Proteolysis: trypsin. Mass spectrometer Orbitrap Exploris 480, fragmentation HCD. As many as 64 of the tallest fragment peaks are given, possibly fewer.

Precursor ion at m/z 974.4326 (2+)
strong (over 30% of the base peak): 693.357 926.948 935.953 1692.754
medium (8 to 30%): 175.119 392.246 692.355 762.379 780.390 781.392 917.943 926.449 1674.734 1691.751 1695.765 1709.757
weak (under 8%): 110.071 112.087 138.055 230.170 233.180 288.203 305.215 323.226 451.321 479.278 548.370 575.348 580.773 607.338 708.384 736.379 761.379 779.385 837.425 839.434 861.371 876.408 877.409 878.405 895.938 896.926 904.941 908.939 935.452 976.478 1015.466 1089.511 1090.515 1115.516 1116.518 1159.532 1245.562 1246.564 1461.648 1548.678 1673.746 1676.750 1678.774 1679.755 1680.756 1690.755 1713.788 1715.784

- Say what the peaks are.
  175.12: y1
288.20: y2
692.36: y5
392.25: b1
479.28: b2
607.34: b3
736.38: b4
837.43: b5
1089.51: b7
761.38: y6-H3PO4
876.41: y7-H3PO4
708.38: a4
110.07: immonium H
112.09: immonium R-NH3
305.22: whole tag
1090.52: b7 M+1

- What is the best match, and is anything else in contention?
  [TMTpro]-SSQETHDS[Phospho]PFC[Carbamidomethyl]LR
How sure: very strong

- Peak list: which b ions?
  b1, b2, b3, b4, b5 and b7.